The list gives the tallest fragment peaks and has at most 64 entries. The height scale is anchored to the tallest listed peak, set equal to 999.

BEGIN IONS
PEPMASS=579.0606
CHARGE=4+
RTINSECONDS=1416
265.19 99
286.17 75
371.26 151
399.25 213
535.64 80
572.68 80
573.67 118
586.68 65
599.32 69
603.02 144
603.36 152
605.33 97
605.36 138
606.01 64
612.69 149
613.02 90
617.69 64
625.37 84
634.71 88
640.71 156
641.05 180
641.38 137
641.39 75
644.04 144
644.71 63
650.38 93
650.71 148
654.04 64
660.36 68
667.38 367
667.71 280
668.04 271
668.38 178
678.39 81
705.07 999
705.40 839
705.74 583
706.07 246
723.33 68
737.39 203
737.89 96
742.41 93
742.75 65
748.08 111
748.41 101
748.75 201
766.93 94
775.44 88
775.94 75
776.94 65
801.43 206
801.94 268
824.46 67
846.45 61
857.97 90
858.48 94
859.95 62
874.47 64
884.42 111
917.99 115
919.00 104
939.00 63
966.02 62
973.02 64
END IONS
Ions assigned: 265.19 [y2], 884.42 [y7], 737.39 [y13²⁺], 801.43 [y14²⁺], 857.97 [y15²⁺], 667.38 [y18³⁺], 705.07 [y19³⁺], 748.41 [y20³⁺], 371.26 [b4], 599.32 [b6], 859.95 [b16²⁺], 286.17 [a3]
Suggested sequence: AELGEVIKGVKPAHC[Carbamidomethyl]EKTTVF
Conf.: confident
Alternative assignments: n/a
Calculated mass: 2312.2199 Da | Share of listed intensity explained: 26% | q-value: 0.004 | Source protein: Ketimine reductase mu-crystallin (CRYM, Q14894) | Residues: 270-290 | Precursor neutral mass: 2312.213 Da | Residues whose order the peaks leave open: E5-V6, G9-H14, C15-E16, K17-T19, V20-F21

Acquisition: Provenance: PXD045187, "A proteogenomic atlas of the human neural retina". Sample species: Homo sapiens. The sample: material: neural retina; clinical group: healthy (no visual impairment). Cleavage enzyme: chymotrypsin. The peptides were measured on timsTOF Pro 2. MS2 resolution: low (0.5 m/z tolerance).